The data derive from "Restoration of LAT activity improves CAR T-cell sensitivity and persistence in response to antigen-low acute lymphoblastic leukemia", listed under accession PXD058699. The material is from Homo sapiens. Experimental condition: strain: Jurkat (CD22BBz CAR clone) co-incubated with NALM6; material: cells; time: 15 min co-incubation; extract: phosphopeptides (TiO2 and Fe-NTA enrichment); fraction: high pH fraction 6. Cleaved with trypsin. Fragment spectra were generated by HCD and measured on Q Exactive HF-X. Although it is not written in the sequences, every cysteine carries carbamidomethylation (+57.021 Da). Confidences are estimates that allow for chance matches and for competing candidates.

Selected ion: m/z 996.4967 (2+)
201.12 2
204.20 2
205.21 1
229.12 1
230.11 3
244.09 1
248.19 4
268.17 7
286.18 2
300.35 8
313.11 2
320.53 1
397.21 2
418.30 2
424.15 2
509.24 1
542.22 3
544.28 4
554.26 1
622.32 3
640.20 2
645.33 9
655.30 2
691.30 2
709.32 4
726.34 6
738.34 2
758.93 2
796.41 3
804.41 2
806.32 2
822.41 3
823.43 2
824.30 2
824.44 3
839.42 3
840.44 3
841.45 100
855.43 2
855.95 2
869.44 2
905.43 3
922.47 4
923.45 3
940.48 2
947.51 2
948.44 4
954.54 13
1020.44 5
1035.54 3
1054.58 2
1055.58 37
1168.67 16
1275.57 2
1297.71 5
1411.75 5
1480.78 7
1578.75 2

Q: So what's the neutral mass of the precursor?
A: 1990.979 Da = 2 × (m/z − 1.00728).

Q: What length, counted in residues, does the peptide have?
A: 17 amino acid residues.

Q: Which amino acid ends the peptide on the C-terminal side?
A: Arginine, R.

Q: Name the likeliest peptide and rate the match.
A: LATQS(+79.97)NEITIPVTFESR(+6.02) (near certain)

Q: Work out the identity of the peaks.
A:
| m/z | ion |
|---|---|
| 201.12 | int. VT |
| 230.11 | int. TQ |
| 244.09 | int. NE |
| 268.17 | y2 |
| 286.18 | b3 |
| 397.21 | y3 |
| 544.28 | y4 |
| 645.33 | y5 |
| 726.34 | b7-98 |
| 839.42 | b8-98 |
| 841.45 | y7 |
| 947.51 | precursor-98^2 |
| 954.54 | y8 |
| 1020.44 | b9-18 |
| 1055.58 | y9 |
| 1168.67 | y10 |
| 1297.71 | y11 |
| 1411.75 | y12 |
| 1480.78 | y13-98 |
| 1578.75 | y13 |

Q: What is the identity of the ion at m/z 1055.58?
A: The ion at m/z 1055.58 is y9, corresponding to the last 9 residues (TIPVTFESR), charge 1+.

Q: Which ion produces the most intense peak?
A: The ion observed at m/z 841.45 is y7. It represents the last 7 residues (PVTFESR), charge 1+.

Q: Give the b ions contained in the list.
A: b3.